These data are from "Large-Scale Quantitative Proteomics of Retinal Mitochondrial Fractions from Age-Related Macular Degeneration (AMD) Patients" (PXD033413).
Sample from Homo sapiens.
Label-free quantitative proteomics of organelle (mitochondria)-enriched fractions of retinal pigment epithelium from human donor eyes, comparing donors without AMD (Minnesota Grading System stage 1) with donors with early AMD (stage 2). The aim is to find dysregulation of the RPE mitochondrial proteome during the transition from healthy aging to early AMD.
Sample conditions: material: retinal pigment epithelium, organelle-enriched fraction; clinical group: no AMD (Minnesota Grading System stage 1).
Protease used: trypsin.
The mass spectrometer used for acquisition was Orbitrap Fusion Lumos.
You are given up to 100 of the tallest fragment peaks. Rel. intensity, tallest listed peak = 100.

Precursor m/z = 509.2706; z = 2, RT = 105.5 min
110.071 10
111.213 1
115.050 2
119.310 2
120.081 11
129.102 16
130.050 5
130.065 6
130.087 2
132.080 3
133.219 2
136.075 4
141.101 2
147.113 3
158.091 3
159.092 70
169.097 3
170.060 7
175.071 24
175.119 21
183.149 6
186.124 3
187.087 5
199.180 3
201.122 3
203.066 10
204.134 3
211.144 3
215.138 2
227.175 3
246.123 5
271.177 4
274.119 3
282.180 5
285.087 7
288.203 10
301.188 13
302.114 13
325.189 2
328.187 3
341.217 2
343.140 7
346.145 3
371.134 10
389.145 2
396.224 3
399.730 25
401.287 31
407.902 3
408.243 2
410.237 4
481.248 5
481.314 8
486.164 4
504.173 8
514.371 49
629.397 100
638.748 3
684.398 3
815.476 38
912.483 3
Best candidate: DSWDILIR, probability 0.99
Modifications: none; Molecular formula: C46H72N12O14; Mass error: -2.4 ppm; Explained intensity: 71%; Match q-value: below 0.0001; Source protein: Protein O-mannosyl-transferase 1 (POMT1, Q9Y6A1); Taxon: Homo sapiens; Order taken from the database: D1-S2
Identified fragments:
* 158.091 = y1-NH3+
* 159.092 = imm W
* 175.071 = a2+
* 175.119 = y1+
* 199.180 = internal-IL-CO
* 203.066 = b2+
* 227.175 = internal-IL
* 246.123 = internal-SW-CO
* 271.177 = y2-NH3+
* 274.119 = internal-SW
* 288.203 = y2+
* 302.114 = internal-WD
* 371.134 = b3-H2O+
* 389.145 = b3+
* 399.730 = y6-NH3++
* 401.287 = y3+
* 408.243 = y6++
* 486.164 = b4-H2O+
* 504.173 = b4+
* 514.371 = y4+
* 629.397 = y5+
* 815.476 = y6+